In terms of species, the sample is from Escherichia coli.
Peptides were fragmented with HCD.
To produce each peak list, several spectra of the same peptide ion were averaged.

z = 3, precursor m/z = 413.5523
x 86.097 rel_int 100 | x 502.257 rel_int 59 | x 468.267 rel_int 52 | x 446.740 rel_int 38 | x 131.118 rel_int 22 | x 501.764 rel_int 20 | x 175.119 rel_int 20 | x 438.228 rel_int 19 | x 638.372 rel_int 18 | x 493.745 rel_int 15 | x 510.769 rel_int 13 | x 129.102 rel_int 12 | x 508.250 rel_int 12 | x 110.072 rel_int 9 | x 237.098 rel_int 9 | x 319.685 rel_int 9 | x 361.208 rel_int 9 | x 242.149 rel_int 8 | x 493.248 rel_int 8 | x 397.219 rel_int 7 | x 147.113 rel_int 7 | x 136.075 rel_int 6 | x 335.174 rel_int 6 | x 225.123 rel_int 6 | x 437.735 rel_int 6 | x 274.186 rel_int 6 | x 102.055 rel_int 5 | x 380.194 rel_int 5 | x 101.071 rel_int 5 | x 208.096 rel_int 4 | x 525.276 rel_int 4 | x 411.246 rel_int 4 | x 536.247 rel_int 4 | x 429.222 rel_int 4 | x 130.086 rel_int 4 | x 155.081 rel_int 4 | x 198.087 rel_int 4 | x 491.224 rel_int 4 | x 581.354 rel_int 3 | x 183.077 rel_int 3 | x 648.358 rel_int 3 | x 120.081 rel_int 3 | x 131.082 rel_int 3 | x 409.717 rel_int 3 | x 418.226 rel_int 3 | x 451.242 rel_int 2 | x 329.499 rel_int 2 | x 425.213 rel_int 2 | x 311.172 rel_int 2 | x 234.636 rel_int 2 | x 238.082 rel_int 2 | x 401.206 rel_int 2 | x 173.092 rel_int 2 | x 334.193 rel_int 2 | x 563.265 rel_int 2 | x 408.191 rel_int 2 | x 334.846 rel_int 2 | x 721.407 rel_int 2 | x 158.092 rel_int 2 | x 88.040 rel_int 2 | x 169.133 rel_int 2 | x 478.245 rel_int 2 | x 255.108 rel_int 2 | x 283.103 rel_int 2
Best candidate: LQGNM[Carbamidomethyl]GIGHVR [98%]
Modified residues: carbamidomethylation on M5; Theoretical neutral mass: 1237.6350 Da; Intensity explained: 41%; Bond coverage: 7 of 10; Protein's organism: Escherichia coli; Order taken from the database: L1-Q2, G3-M5
Peak assignments: immonium L/I at 86.097, immonium Q at 101.071, immonium H at 110.072, y_1-NH3 at 158.092, y_1 at 175.119, b_2-NH3 at 225.123, y_4++ at 234.636, b_2 at 242.149, y_2 at 274.186, y_6-NH3++ at 311.172, y_6++ at 319.685, y_3 at 411.246, y_4-NH3 at 451.242, y_4 at 468.267, y_5 at 581.354, y_6 at 638.372